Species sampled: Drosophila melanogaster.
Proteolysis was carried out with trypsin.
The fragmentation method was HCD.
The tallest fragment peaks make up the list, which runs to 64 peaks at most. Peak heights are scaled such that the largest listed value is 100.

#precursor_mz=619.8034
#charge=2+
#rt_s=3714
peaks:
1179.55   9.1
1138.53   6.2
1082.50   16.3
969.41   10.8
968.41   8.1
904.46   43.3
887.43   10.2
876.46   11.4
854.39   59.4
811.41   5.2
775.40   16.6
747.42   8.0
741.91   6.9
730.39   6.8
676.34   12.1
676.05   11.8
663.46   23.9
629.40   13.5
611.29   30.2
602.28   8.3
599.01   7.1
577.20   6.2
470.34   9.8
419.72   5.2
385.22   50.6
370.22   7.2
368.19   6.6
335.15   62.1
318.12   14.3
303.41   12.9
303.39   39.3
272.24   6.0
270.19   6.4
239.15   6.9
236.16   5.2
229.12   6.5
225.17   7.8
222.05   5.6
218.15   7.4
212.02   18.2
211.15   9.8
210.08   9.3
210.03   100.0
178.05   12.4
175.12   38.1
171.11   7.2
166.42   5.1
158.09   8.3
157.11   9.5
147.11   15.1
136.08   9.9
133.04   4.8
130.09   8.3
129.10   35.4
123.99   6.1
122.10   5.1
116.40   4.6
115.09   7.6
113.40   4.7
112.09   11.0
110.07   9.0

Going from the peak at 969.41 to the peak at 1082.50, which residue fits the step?
Observed difference: 113.09. Matching residue: leucine or isoleucine (L/I). Residue mass: 113.08.

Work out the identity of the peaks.
175.12 is y1 +R; 335.15 is y2 +C(cam); 854.39 is y6; 969.41 is y7 +D; 1082.50 is y8 +L; 270.19 is b2 +RL; 385.22 is b3 +D; 676.34 is b5 +YQ; 904.46 is b7 +VE; 157.11 is y1-H2O; 158.09 is y1-NH3; 318.12 is y2-NH3; 368.19 is b3-NH3; 887.43 is b7-NH3; 876.46 is a7; 611.29 is precursor-NH3^2; 229.12 is int. LD; 112.09 is R-NH3 immonium; 133.04 is C(cam) immonium; 136.08 is Y immonium

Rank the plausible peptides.
RLDYQVEC(cam)R 0.99